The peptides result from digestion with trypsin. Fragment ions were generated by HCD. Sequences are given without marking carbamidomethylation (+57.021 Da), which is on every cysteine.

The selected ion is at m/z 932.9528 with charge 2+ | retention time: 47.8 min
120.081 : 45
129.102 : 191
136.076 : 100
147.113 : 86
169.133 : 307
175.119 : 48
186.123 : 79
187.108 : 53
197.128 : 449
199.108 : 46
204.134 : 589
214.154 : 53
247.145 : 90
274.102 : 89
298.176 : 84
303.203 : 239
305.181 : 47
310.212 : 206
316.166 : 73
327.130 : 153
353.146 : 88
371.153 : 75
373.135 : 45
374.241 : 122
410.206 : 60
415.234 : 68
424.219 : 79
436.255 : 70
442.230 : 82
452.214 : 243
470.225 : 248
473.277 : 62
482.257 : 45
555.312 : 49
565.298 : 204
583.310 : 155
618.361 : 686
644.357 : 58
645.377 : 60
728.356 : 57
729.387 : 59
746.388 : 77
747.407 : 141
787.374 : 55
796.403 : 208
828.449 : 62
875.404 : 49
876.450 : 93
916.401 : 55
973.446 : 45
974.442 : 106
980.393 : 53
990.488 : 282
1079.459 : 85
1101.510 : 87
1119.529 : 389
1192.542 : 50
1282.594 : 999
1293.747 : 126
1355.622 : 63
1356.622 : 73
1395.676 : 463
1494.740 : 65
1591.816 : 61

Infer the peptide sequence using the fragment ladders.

The neutral mass is 1863.891 Da for the 2+ precursor at m/z 932.9528.

The y series is read from the C-terminus and starts from water plus a proton (19.018):
y1 147.113: +128.095 = K
y2 204.134: +57.021 = G
y3 303.203: +99.069 = V
y4 374.241: +71.038 = A
y6 618.361: +244.120 = a gap (could be F + P, or L/I + M, in either order)
y7 747.407: +129.046 = E
y8 876.450: +129.043 = E
y9 990.488: +114.038 = N
y10 1119.529: +129.041 = E
y11 1282.594: +163.065 = Y
y12 1395.676: +113.082 = L/I
y13 1494.740: +99.064 = V
Remaining mass between the last y ion and MH+: 370.16 = a gap, left open

b ladder (N-terminus first), start = proton (1.007):
b ion 274.102: +273.095 = a gap (could be C(+57.02) + L/I, or S + W, in either order)
b ion 371.153: +97.051 = P
b ion 470.225: +99.072 = V
b ion 583.310: +113.085 = L/I
b ion 875.404: +292.094 = a gap (could be E + Y, in either order)

Sequence with mass gaps: <gap 273.095>PVLYENEE<gap 244.120>AVGK. Any L could be I.

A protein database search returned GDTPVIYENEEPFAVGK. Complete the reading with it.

273.095 = GDT (calculated 273.096)
244.120 = PF (calculated 244.121)
Its calculated mass is 1863.889 Da, and the precursor gives 1863.891.

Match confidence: very strong, 99%
Fragment matches: 120.081: imm(F) | 129.102: y1-H2O+ | 136.076: imm(Y) | 147.113: y1+ | 169.133: PV-CO internal | 186.123: y2-H2O+ | 187.108: y2-NH3+ | 197.128: PV internal | 199.108: TP internal | 204.134: y2+ | 274.102: b3+ | 298.176: TPV internal | 303.203: y3+ | 310.212: PVI internal | 316.166: PFA internal | 353.146: b4-H2O+ | 371.153: b4+ | 373.135: ENE internal | 374.241: y4+ | 415.234: PFAV internal | 442.230: a5+ | 452.214: b5-H2O+ | 470.225: b5+ | 473.277: PVIY internal | 555.312: a6+ | 565.298: b6-H2O+ | 583.310: b6+ | 618.361: y6+ | 728.356: b7-H2O+ | 729.387: y7-H2O+ | 747.407: y7+ | 796.403: y14++ | 875.404: b8+ | 876.450: y8+ | 990.488: y9+ | 1101.510: y10-H2O+ | 1119.529: y10+ | 1282.594: y11+ | 1395.676: y12+ | 1494.740: y13+ | 1591.816: y14+